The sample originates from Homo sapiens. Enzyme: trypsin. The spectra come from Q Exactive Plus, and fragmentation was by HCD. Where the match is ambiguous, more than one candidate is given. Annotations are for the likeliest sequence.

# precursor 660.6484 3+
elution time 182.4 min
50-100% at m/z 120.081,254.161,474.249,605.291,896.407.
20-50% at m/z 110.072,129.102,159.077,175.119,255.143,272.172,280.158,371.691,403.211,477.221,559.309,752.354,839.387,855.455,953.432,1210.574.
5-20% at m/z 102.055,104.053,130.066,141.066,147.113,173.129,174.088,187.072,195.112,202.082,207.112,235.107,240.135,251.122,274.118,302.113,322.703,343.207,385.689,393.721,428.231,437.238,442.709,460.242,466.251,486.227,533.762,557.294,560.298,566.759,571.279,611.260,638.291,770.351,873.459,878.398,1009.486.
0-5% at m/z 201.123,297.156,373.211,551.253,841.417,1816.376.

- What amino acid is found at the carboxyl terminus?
  R = arginine.

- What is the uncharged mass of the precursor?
  Computed: 1978.923 Da. Method: (m/z − 1.00728) × 3.

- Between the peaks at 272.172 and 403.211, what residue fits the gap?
  The two peaks differ by 131.039; this matches methionine (M), residue mass 131.040.

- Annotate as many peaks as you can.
  104.053 -> imm M, 110.072 -> imm H, 120.081 -> imm F, 173.129 -> int. SL-CO, 175.119 -> y1, 201.123 -> int. SL, 202.082 -> int. GGS, 207.112 -> int. SF-CO, 235.107 -> int. SF, 254.161 -> b2, 255.143 -> y2-NH3, 272.172 -> y2, 280.158 -> b5-H3PO4 2+, 373.211 -> b3-H2O, 385.689 -> b6 2+, 393.721 -> b8-H3PO4 2+, 403.211 -> y3, 437.238 -> b9-H3PO4 2+, 442.709 -> b8 2+, 460.242 -> b4-H3PO4, 474.249 -> y4, 477.221 -> b9-H2O 2+, 486.227 -> b9 2+, 533.762 -> b10-H2O 2+, 559.309 -> b5-H3PO4, 571.279 -> b11 2+, 605.291 -> y5, 752.354 -> y6, 839.387 -> y7, 873.459 -> b9-H3PO4, 878.398 -> y8-H2O, 896.407 -> y8, 953.432 -> b9-H2O, 1009.486 -> y9, 1210.574 -> y12

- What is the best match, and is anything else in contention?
  * RPHS[Phospho]VIGGSLGSFMAMPR, firm, 99%